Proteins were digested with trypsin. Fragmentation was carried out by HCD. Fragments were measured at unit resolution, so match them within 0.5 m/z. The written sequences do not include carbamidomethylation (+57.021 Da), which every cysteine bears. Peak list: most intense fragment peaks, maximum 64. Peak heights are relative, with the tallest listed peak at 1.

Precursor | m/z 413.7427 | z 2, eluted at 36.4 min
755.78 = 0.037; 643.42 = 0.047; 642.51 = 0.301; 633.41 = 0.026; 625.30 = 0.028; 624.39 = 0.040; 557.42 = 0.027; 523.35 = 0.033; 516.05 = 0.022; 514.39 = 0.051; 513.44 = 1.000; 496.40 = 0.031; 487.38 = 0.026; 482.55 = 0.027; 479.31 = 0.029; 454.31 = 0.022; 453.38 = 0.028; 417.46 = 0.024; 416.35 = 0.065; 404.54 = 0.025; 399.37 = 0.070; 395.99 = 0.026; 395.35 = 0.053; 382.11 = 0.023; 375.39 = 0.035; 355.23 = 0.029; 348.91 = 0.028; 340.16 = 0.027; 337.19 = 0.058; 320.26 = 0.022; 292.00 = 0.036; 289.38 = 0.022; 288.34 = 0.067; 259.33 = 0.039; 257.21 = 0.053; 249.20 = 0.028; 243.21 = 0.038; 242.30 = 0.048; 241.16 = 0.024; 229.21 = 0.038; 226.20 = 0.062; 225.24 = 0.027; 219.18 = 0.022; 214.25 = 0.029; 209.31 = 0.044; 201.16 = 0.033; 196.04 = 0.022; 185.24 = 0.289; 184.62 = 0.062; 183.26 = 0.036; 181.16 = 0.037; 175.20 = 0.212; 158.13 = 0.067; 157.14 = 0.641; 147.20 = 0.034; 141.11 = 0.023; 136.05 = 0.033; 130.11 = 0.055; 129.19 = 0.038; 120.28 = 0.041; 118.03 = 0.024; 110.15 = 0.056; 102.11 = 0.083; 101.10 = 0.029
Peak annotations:
513.44  y4
157.14  a2
642.51  y5
185.24  b2
175.20  y1
399.37  y3-NH3
288.34  y2
416.35  y3
514.39  y4 M+1
643.42  y5 M+1
496.40  y4-NH3
417.46  y3 M+1
Sequence: ALEPQLR
Confidence in the match: confident
Formula: C36H63N11O11
Precursor error: -0.0 ppm
Explained intensity: 60%
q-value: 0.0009
From protein: Serine--tRNA ligase (serS, Q9RUV5)
Location: 82-88
Neutral mass: 825.471 Da
Order not shown by the fragments: A1-L2